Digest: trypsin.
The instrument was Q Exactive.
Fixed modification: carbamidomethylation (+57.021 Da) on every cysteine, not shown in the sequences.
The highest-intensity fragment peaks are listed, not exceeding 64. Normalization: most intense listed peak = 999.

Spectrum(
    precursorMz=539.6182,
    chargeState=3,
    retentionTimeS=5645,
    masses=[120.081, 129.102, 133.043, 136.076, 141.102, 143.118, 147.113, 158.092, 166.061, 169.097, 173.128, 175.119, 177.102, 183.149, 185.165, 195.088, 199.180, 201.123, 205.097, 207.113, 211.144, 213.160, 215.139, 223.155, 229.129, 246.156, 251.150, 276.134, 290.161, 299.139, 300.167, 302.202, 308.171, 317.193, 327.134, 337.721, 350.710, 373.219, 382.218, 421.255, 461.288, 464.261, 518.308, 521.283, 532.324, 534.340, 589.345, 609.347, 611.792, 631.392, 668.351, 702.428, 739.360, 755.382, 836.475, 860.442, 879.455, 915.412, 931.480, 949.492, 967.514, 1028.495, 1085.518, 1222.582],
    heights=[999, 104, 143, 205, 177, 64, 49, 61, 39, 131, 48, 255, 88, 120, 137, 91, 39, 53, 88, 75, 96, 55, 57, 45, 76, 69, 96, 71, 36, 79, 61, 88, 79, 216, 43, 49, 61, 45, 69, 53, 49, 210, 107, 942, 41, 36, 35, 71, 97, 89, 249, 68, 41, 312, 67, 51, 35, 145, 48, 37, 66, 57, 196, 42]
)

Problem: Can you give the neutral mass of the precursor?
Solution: Multiplying (m/z − 1.00728) by 3 gives a neutral mass of 1615.833 Da.

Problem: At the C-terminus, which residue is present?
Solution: Arginine [R].

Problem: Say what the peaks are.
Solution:
y1 +R 175.12
y2 +A 246.16
y3 +A 317.19
y4 +F 464.26
y5 +G 521.28
y6 +F 668.35
y7 +S 755.38
y8 +C 915.41
y9 +L 1028.50
y10 +G 1085.52
y11 +H 1222.58
y11++ 611.79
b2 +AP 169.10
b5 +ILH 532.32
b6 +G 589.35
b7 +L 702.43
b9 +CS 949.49
y1-NH3 158.09
y2-NH3 229.13
y3-NH3 300.17
b9-H2O 931.48
a2 141.10
internal FG-CO 177.10
internal PI-CO 183.15
internal HG 195.09
internal FG 205.10
internal PI 211.14
internal LH-CO 223.16
internal LH 251.15
internal GFA 276.13
internal LHG 308.17
internal ILHG 421.26
internal PILH 461.29
internal PILHG 518.31
internal PILHGL 631.39
imm F 120.08
imm C(cam) 133.04

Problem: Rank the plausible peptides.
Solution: APILHGLCSFGFAAR
Probability: 99%
Other contenders: none close

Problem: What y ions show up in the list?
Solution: y1, y2, y3, y4, y5, y6, y7, y8, y9, y10 and y11.

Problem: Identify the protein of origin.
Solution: Peroxisomal multifunctional enzyme type 2 (hsd17b4, A0A8C4I4R0), residues 526 to 540.

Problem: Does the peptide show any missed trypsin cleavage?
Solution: None.